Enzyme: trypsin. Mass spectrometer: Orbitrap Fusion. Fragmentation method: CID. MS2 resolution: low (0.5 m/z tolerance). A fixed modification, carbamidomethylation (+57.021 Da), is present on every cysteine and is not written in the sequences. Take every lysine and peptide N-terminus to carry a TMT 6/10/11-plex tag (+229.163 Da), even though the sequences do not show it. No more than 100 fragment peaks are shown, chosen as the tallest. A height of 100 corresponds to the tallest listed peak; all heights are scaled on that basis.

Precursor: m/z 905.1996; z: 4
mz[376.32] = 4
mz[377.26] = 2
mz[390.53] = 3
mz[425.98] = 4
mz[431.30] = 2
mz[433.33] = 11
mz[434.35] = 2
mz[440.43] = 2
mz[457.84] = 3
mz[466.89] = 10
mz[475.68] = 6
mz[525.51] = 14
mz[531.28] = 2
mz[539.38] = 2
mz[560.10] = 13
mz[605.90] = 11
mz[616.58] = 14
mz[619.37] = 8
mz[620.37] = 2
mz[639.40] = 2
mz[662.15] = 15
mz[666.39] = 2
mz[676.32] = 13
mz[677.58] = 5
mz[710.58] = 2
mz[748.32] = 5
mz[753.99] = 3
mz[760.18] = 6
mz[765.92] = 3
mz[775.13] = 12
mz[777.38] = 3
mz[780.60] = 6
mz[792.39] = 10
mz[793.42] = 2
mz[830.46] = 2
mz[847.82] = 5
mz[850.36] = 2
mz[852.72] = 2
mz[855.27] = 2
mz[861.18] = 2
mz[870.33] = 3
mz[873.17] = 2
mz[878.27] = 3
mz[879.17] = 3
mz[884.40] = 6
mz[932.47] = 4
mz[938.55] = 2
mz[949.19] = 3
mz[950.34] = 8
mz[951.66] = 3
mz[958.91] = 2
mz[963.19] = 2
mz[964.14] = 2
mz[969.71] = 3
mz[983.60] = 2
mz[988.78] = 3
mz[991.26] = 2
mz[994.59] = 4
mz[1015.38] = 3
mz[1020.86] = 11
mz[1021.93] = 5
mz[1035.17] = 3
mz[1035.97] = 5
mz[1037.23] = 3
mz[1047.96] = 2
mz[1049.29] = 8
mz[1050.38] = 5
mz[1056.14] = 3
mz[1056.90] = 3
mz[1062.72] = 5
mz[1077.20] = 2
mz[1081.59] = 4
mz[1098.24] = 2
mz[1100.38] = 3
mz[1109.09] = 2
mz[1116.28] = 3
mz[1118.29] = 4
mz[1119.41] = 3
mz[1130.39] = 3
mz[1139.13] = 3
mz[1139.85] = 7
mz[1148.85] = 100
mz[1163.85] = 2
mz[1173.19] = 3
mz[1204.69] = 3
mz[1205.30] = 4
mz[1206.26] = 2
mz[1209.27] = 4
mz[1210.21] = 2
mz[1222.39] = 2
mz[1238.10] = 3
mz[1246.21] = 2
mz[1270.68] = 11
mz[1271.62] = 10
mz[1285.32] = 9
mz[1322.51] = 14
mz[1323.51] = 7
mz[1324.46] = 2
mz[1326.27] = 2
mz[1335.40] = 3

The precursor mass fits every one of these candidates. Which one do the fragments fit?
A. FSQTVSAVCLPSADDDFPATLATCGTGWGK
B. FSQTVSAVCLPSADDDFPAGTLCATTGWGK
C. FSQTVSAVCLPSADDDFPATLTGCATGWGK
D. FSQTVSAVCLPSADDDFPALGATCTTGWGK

Answer: B

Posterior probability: 99%
What each peak is:
1148.85  y20 2+
662.15  y10 2+ or b10 2+
525.51  b8 2+
1322.51  b10
676.32  y4
775.13  y13 2+ or b5-NH3
433.33  y2
1020.86  y17 2+
792.39  b5
1285.32  y22 2+
619.37  y3
950.34  b7
1049.29  b8
1050.38  b8 13C
878.27  y6
777.38  y5
793.42  b5 13C
434.35  y2 13C
620.37  y3 13C